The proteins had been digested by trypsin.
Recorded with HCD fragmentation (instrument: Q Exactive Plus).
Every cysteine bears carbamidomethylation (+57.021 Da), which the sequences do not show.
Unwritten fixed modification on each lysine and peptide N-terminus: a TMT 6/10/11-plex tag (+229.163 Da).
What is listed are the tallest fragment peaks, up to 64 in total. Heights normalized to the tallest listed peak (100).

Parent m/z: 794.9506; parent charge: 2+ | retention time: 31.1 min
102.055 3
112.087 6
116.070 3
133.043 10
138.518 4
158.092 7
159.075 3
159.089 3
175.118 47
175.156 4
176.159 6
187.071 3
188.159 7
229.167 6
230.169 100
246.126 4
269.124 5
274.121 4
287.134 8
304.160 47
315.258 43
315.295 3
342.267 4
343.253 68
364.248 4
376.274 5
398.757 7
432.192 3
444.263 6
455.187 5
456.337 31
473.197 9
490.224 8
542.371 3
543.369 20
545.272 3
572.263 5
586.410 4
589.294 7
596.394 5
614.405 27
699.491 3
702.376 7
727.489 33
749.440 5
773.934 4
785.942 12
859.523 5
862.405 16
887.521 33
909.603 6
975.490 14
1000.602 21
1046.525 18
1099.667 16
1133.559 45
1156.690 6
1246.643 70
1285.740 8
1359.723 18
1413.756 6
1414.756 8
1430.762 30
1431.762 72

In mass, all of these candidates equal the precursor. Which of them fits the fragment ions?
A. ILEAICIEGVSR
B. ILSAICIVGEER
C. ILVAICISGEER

The answer is B. b and y ion matches: 6 for A, 20 for B and 11 for C.

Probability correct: 0.99
Fragment matches: 102.055 = imm. E, 112.087 = imm. R-NH3, 133.043 = imm. C(cam), 158.092 = y1-NH3, 159.075 = int(SA), 175.118 = y1, 187.071 = int(GE), 230.169 = tag ion, 246.126 = int(IC-CO), 274.121 = int(IC), 287.134 = y2-NH3, 304.160 = y2, 315.258 = a1, 343.253 = b1, 432.192 = int(SAIC), 456.337 = b2, 473.197 = y4-NH3, 490.224 = y4, 543.369 = b3, 572.263 = y5-NH3, 586.410 = a4, 589.294 = y5, 596.394 = b4-H2O, 614.405 = b4, 699.491 = a5, 702.376 = y6, 727.489 = b5, 785.942 = prec-H2O++, 859.523 = a6, 862.405 = y7, 887.521 = b6, 975.490 = y8, 1000.602 = b7, 1046.525 = y9, 1099.667 = b8, 1133.559 = y10, 1156.690 = b9, 1246.643 = y11, 1285.740 = b10